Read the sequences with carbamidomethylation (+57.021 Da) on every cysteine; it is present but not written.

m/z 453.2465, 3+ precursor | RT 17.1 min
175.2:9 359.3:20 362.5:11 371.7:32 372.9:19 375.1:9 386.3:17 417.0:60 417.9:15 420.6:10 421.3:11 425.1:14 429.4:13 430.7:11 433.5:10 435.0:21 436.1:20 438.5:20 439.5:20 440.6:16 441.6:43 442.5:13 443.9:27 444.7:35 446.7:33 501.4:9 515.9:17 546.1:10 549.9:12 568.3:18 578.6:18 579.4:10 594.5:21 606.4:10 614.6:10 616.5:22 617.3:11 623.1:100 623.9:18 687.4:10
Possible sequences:
* LGRPCSADQLLK, confident
Modifications: only the fixed ones
Molecular formula: C57H100N18O18S
Intensity explained: 30%
Bond coverage: 7 of 11
Protein: Uncharacterized protein (Tb10.70.3630, Q38BM5)
Organism: Trypanosoma brucei
Measured neutral mass: 1356.718 Da
Fragment ions: y4 (501.4); y5 +D (616.5); y6 +A (687.4); y10^2+ (594.5); y11^2+ +G (623.1); b7^2+ (371.7); b8^2+ +D (429.4); b10^2+ +QL (549.9); b11^2+ +L (606.4); y5 isotope (617.3)

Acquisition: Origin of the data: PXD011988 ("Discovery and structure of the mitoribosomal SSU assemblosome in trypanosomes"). The sample was sourced from Trypanosoma brucei brucei TREU927. Experimental condition: strain: TREU927; material: affinity-purified mitoribosomal small subunit assembly intermediate. Protease used: trypsin. Measured on LTQ Orbitrap Elite. The fragment scans are low resolution (about ±0.5 m/z).